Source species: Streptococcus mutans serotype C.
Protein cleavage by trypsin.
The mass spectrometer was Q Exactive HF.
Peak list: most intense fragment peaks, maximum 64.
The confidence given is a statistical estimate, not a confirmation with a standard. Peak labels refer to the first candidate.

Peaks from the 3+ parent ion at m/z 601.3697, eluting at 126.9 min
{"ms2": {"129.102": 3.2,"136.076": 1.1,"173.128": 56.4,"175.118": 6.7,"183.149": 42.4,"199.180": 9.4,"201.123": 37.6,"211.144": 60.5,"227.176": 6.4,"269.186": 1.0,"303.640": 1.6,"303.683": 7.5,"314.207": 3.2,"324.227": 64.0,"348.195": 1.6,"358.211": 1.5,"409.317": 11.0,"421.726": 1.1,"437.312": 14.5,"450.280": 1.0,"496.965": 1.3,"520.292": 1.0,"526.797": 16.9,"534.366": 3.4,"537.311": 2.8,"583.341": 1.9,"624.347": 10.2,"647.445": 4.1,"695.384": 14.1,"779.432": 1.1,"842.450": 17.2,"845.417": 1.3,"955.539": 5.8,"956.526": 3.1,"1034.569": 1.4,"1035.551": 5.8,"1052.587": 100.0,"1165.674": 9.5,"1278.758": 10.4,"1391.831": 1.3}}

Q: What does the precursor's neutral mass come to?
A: Computed: 1801.087 Da. Method: (m/z − 1.00728) × 3.

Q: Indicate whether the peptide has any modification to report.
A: No, nothing to report.

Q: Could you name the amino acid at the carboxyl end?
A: Residue: arginine (R).

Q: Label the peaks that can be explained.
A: 175.118 y1; 450.280 y3; 537.311 y4; 624.347 y5; 695.384 y6; 348.195 y6²⁺; 842.450 y7; 421.726 y7²⁺; 955.539 y8; 1052.587 y9; 526.797 y9²⁺; 1165.674 y10; 583.341 y10²⁺; 1278.758 y11; 1391.831 y12; 496.965 y13³⁺; 201.123 b2; 314.207 b3; 520.292 y4-NH3; 1034.569 y9-H2O; 1035.551 y9-NH3; 173.128 a2; 183.149 IP-CO internal; 199.180 II-CO internal; 211.144 IP internal; 227.176 II internal; 324.227 IIP internal; 358.211 PLF internal; 437.312 IIPI internal; 534.366 PILIP internal; 647.445 PILIPL internal

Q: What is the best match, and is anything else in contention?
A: SIIPILIPLFASSFKR
Match probability: 99%
Alternatives: -